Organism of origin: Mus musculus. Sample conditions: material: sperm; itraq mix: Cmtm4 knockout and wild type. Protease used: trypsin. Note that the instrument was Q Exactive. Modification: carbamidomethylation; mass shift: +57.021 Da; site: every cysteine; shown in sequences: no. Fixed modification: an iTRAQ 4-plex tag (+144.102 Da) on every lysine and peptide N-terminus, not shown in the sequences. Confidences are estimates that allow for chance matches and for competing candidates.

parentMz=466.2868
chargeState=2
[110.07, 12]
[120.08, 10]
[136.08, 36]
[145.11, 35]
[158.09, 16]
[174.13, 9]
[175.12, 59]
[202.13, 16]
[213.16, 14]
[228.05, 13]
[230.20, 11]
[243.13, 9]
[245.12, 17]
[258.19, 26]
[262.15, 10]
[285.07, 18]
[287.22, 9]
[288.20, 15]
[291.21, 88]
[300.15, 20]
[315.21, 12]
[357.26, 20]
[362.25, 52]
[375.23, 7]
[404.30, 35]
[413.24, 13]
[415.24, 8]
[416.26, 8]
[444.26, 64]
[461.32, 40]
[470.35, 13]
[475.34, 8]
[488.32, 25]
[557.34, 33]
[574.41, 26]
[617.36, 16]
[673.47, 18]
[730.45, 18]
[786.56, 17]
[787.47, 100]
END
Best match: GLEIISR
Posterior probability: 80%
Lower-ranked matches: GLELLSR [15%]
Annotation, taking the likeliest candidate: {"444.26": "b3", "175.12": "y1", "145.11": "intact tag", "557.34": "b4", "488.32": "y4", "730.45": "y6", "245.12": "y2-NH3", "617.36": "y5", "158.09": "y1-NH3", "202.13": "b1", "315.21": "b2", "262.15": "y2", "287.22": "a2", "174.13": "a1", "416.26": "a3", "375.23": "y3"}